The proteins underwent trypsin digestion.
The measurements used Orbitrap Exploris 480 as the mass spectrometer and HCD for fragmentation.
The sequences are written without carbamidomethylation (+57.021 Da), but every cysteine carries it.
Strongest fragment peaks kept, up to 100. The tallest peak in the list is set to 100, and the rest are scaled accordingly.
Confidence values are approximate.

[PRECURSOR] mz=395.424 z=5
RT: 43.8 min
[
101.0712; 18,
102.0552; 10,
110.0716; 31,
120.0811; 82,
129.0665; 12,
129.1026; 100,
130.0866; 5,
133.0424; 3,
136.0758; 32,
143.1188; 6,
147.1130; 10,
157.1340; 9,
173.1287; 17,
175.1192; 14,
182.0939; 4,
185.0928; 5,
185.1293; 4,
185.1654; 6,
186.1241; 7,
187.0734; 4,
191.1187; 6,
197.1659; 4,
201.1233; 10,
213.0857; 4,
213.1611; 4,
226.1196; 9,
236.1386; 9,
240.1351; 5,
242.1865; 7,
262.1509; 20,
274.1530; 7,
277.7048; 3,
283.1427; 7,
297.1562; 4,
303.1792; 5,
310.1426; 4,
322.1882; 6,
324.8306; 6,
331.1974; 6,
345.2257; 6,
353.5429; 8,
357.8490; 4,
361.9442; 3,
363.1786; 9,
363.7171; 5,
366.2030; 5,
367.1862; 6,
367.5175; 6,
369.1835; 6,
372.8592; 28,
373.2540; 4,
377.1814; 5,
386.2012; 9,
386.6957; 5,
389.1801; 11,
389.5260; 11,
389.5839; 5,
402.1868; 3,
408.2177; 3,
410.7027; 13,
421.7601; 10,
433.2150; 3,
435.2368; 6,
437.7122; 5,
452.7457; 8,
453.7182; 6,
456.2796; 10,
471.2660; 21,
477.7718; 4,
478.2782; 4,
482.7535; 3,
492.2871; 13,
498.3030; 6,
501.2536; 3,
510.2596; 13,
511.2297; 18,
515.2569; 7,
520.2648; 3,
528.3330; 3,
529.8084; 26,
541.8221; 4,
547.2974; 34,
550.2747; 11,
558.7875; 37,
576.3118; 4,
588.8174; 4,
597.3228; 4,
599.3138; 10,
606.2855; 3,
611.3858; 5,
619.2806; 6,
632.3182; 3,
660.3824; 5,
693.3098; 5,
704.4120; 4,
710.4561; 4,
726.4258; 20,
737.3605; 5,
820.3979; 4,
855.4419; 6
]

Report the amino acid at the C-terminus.
R (arginine).

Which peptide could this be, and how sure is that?
1. VLKQIGAFPDAEKAKDSR (prob. 99%)

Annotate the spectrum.
101.0712 immonium Q, 102.0552 immonium E, 120.0811 immonium F, 175.1192 y1, 185.1654 a2, 213.1611 b2, 262.1509 y2, 372.8592 y10³⁺, 377.1814 y3, 408.2177 y7-H2O²⁺, 452.7457 y8²⁺, 501.2536 y9-H2O²⁺, 510.2596 y9²⁺, 550.2747 y10-NH3²⁺, 558.7875 y10²⁺, 576.3118 y5, 632.3182 y11²⁺, 704.4120 y6, 710.4561 b7

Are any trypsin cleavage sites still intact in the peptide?
The sequence shows 3: after K3, K13 and K15.

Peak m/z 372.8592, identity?
Assignment for m/z 372.8592: y10³⁺, i.e. the last 10 residues (PDAEKAKDSR), charge 3+.

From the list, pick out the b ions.
b2 and b7.

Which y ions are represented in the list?
y1, y2, y3, y5, y6, y8, y9, y10 and y11.